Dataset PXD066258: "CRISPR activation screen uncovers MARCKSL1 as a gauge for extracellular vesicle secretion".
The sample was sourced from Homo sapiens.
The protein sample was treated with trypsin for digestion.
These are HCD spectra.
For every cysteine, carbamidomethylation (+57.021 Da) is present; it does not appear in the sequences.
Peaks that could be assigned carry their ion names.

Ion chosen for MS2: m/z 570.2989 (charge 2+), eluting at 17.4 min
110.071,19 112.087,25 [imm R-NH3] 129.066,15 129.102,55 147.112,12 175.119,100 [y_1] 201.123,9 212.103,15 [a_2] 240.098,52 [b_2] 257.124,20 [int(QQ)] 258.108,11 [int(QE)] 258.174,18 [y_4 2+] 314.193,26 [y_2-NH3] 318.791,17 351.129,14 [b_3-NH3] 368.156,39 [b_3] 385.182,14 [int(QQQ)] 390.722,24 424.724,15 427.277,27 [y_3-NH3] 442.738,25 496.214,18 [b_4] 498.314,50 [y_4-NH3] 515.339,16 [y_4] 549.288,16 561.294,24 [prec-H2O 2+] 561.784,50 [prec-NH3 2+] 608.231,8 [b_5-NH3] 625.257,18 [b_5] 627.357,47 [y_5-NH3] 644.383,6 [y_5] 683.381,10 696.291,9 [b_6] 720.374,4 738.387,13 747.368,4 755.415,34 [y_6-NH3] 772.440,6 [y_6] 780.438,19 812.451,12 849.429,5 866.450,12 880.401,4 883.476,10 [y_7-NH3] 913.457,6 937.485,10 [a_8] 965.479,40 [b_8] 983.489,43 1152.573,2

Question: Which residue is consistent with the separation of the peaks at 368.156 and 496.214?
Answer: Difference 128.058, in line with glutamine (Q) (residue mass 128.059).

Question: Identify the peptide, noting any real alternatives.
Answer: [-17.0265]-QQQQEALRR, probability 99%

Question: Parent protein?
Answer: GRB10-interacting GYF protein 2 (GIGYF2, Q6Y7W6), residues 900 to 908.